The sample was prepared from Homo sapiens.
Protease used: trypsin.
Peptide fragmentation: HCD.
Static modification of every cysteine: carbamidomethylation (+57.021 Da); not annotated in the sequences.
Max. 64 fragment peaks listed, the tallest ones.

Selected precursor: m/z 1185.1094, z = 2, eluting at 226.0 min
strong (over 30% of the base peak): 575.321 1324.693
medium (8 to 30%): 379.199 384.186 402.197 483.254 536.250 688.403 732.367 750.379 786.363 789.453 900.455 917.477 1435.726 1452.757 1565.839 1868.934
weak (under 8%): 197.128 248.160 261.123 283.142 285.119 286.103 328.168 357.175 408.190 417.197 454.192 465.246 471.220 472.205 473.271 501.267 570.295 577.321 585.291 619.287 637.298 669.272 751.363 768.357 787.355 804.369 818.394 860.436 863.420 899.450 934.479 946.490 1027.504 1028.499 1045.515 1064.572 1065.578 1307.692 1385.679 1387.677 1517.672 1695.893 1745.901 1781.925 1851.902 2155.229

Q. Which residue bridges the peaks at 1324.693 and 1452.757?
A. Measured gap 128.064 versus residue mass 128.059: a match to glutamine (Q).

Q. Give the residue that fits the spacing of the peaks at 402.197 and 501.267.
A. The residue matching the gap of 99.070 is valine (V), residue mass 99.068.

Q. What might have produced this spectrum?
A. VTNSVSSELQPYFQTLPVMTK - almost certain, 99%

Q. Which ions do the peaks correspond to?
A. 197.128 is internal PV, 248.160 is y2, 261.123 is internal PY, 328.168 is internal PVM, 379.199 is y3, 384.186 is b4-H2O, 402.197 is b4, 408.190 is internal PYF, 417.197 is internal SSEL, 473.271 is a5, 483.254 is b5-H2O, 501.267 is b5, 536.250 is internal QPYF, 570.295 is b6-H2O, 575.321 is y5, 637.298 is internal PYFQT, 688.403 is y6, 750.379 is internal PYFQTL, 786.363 is b8-H2O, 787.355 is b8-NH3, 789.453 is y7, 804.369 is b8, 899.450 is b9-H2O, 1027.504 is b10-H2O, 1028.499 is b10-NH3, 1045.515 is b10, 1064.572 is y9, 1324.693 is y11, 1435.726 is y12-NH3, 1452.757 is y12, 1565.839 is y13, 1781.925 is y15, 1851.902 is y16-NH3, 1868.934 is y16

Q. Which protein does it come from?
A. Bactericidal permeability-increasing protein (BPI, P17213), residues 209 to 229.

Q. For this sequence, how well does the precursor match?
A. The expected m/z is 1185.1065, making the error +2.4 ppm.